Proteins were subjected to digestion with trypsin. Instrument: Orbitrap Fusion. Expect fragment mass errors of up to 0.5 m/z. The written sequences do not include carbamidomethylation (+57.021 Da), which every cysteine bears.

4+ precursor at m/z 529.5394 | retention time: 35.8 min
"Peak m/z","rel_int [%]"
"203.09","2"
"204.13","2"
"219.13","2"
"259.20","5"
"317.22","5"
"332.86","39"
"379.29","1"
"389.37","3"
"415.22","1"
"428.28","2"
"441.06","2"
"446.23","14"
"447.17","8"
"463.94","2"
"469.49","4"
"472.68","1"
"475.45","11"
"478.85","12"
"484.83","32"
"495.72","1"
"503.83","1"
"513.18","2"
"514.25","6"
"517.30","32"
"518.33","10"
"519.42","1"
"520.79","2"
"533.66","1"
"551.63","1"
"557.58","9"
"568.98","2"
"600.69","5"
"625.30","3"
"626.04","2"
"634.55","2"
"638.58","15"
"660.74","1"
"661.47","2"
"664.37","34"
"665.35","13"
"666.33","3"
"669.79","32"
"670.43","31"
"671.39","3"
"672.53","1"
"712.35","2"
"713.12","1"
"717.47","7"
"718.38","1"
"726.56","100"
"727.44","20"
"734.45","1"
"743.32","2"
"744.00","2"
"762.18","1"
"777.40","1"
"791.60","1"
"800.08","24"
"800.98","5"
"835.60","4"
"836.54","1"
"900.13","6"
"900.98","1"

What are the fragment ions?
317.22 y(3)+
446.23 y(4)+
517.30 y(5)+
259.20 y(5)++
664.37 y(6)+
332.86 y(6)++
389.37 y(7)++
638.58 y(17)+++
669.79 b(12)++
726.56 b(13)++
484.83 b(13)+++
800.08 b(14)++
835.60 b(15)++
557.58 b(15)+++
900.13 b(16)++
625.30 b(11)-H2O++
717.47 b(13)-H2O++
518.33 y(5)+ isotope
665.35 y(6)+ isotope

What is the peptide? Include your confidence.
* TTIVSEKHELEALFAELGK 0.99

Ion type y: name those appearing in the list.
y3, y4, y5, y6, y7 and y17.

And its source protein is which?
Uncharacterized protein (PTZ04_12255, A0ABT5UQ25), residues 33 to 51; the same sequence is also encoded elsewhere (other genes: 2).